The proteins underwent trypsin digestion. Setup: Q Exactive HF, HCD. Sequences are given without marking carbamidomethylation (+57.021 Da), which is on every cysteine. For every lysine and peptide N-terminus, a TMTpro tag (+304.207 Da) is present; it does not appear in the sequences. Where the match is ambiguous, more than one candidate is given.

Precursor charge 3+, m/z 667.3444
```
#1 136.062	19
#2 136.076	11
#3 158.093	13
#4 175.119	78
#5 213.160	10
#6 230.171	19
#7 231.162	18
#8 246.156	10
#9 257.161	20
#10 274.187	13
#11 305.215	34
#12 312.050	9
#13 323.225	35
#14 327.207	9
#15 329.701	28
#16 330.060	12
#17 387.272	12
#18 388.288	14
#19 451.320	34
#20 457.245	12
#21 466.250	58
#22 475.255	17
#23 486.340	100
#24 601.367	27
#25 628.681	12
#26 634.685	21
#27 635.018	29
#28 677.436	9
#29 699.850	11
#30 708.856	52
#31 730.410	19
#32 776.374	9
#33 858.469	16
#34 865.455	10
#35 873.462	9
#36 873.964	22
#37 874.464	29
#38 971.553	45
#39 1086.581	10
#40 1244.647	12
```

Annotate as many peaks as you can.
175.119 y1 +R
274.187 y2 +V
387.272 y3 +I
486.340 y4 +V
601.367 y5 +D
730.410 y6 +E
858.469 y7 +Q
971.553 y8 +L
1086.581 y9 +D
1244.647 y11 +GT
231.162 b1²⁺ +R
158.093 y1-NH3
257.161 y2-NH3
329.701 b3-H3PO4²⁺
466.250 b6-H3PO4²⁺
708.856 b10-H3PO4²⁺
634.685 precursor-H3PO4³⁺
213.160 int(VI)
305.215 tag ion
635.018 precursor-H3PO4³⁺ M+1

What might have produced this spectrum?
RQS(ph)GTDLQEDVIVR, probability 99%